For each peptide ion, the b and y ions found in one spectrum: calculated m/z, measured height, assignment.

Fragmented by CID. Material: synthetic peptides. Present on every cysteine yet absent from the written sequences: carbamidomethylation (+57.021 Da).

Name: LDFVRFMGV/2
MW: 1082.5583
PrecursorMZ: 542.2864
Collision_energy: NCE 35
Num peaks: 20
175.108 23 y2
229.118 26 b2
306.148 8 y3
316.182 6 b5²⁺
376.187 20 b3
389.716 2 b6²⁺
428.231 52 y7²⁺
453.217 18 y4
455.236 18 b7²⁺
475.255 15 b4
483.747 33 b8²⁺
485.744 8 y8²⁺
609.318 55 y5
631.356 27 b5
708.386 31 y6
778.425 18 b6
855.455 73 y7
909.465 100 b7
966.487 16 b8
970.482 9 y8

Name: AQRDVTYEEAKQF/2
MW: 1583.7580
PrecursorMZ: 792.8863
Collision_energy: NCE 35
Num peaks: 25
294.145 4 y2
356.204 2 b3
422.240 4 y3
457.716 1 y7²⁺
471.231 6 b4
493.277 6 y4
546.751 2 b9²⁺
570.299 7 b5
582.270 2 b10²⁺
615.288 2 y10²⁺
622.320 3 y5
646.318 9 b11²⁺
671.347 8 b6
693.338 6 y11²⁺
710.347 100 b12²⁺
751.362 4 y6
757.368 4 y12²⁺
834.410 9 b7
914.425 3 y7
963.453 19 b8
1015.473 3 y8
1092.496 30 b9
1114.542 3 y9
1163.533 42 b10
1291.628 39 b11

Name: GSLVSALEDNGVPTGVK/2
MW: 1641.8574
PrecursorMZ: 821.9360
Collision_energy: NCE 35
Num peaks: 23
303.203 2 y3
357.213 1 b4
404.250 1 y4
501.303 100 y5
515.282 2 b6
600.372 5 y6
628.366 5 b7
657.393 5 y7
693.367 2 y14²⁺
757.409 5 b8
771.436 4 y8
872.436 3 b9
886.463 8 y9
986.479 2 b10
1015.505 11 y10
1043.500 3 b11
1128.589 7 y11
1142.569 45 b12
1199.627 3 y12
1286.659 6 y13
1340.669 2 b14
1496.759 4 b16
1498.811 1 y15

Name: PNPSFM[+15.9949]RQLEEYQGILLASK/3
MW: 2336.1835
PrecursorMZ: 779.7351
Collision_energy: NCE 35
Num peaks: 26
305.182 2 y3
418.266 2 y4
531.350 3 y5
544.271 3 b9²⁺
608.793 4 b10²⁺
644.434 2 y6
673.314 3 b11²⁺
701.456 8 y7
746.406 2 y13²⁺
754.846 3 b12²⁺
818.875 6 b13²⁺
824.457 1 y14²⁺
829.514 4 y8
847.386 2 b14²⁺
897.975 3 y15²⁺
903.928 2 b15²⁺
960.470 3 b16²⁺
971.509 5 y16²⁺
992.578 5 y9
1015.025 3 y17²⁺
1017.012 3 b17²⁺
1052.530 2 b18²⁺
1063.551 100 y18²⁺
1120.573 5 y19²⁺
1121.620 5 y10
1250.663 2 y11

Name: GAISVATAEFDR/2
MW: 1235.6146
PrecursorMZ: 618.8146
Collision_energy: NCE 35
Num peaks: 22
242.150 4 b3
290.146 6 y2
329.182 5 b4
369.674 2 y6²⁺
428.250 19 b5
437.214 17 y3
454.727 2 y8²⁺
498.243 3 y9²⁺
499.287 13 b6
554.785 9 y10²⁺
566.257 38 y4
590.304 6 y11²⁺
600.335 22 b7
637.294 34 y5
671.372 13 b8
738.342 49 y6
800.415 8 b9
809.379 100 y7
908.447 13 y8
947.483 5 b10
995.479 19 y9
1062.510 4 b11

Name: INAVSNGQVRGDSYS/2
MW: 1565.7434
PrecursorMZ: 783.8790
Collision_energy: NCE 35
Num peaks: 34
228.134 5 b2
269.113 3 y2
299.171 22 b3
356.145 4 y3
392.185 1 y7²⁺
398.240 14 b4
456.215 2 y8²⁺
471.172 2 y4
484.725 2 y9²⁺
485.272 5 b5
520.286 3 b10²⁺
528.194 6 y5
548.797 3 b11²⁺
585.263 4 y11²⁺
599.315 9 b6
606.310 8 b12²⁺
634.797 3 y12²⁺
649.826 9 b13²⁺
656.336 10 b7
670.315 24 y13²⁺
684.295 50 y6
727.337 17 y14²⁺
731.358 57 b14²⁺
883.463 17 b9
911.422 6 y8
968.443 30 y9
1039.564 25 b10
1082.486 25 y10
1096.586 3 b11
1169.518 100 y11
1211.613 22 b12
1268.587 16 y12
1298.645 8 b13
1339.624 15 y13